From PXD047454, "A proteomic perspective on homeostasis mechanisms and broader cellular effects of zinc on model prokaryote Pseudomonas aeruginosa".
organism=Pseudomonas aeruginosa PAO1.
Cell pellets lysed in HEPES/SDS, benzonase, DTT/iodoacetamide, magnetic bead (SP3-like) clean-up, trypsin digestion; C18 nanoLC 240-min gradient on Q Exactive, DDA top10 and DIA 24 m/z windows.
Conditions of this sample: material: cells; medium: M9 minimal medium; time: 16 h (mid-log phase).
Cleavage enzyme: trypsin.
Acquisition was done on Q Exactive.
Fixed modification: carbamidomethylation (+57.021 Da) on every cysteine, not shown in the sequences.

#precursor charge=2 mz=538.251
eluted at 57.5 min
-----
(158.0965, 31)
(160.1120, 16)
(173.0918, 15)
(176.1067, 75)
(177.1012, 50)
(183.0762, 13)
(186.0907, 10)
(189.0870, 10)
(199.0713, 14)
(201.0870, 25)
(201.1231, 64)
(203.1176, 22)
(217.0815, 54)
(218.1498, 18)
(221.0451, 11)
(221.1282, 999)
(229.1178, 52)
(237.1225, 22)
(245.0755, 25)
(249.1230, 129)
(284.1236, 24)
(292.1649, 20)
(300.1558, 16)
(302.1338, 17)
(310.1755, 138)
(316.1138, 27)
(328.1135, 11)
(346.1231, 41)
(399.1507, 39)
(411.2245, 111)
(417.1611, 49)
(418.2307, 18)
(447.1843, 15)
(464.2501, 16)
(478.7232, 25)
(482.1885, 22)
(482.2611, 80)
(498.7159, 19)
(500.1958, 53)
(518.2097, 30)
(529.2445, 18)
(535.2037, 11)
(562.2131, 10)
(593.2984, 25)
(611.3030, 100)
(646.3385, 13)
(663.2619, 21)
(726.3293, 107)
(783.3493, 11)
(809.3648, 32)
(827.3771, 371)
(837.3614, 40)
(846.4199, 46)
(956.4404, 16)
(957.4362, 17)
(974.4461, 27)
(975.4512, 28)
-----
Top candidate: TFTDEATYK (0.99)
Bond coverage: 7 of 8; Measured neutral mass: 1074.487 Da
Peak labels: 173.0918 -> internal AT | 183.0762 -> internal EA-18 | 189.0870 -> internal TD-28 | 199.0713 -> internal TD-18 | 201.0870 -> internal EA | 217.0815 -> internal TD | 221.1282 -> a2 | 245.0755 -> internal DE | 249.1230 -> b2 | 284.1236 -> internal EAT-18 | 292.1649 -> y2-18 | 302.1338 -> internal EAT | 310.1755 -> y2 | 316.1138 -> internal DEA | 328.1135 -> internal TDE-18 | 346.1231 -> internal TDE | 411.2245 -> y3 | 417.1611 -> internal TDEA | 447.1843 -> b4-18 | 464.2501 -> y4-18 | 478.7232 -> y8-18^2+ | 482.2611 -> y4 | 529.2445 -> p-18^2+ | 593.2984 -> y5-18 | 611.3030 -> y5 | 726.3293 -> y6 | 809.3648 -> y7-18 | 827.3771 -> y7 | 956.4404 -> y8-18 | 957.4362 -> y8-18 M+1 | 974.4461 -> y8 | 975.4512 -> y8 M+1
Likely co-fragmented peptide: VEAEVEAEAK, 2+, precursor 537.77. Ions: 218.1498 -> y2 | 229.1178 -> b2 | 300.1558 -> b3 | 418.2307 -> y4 | 646.3385 -> y6 | 846.4199 -> y8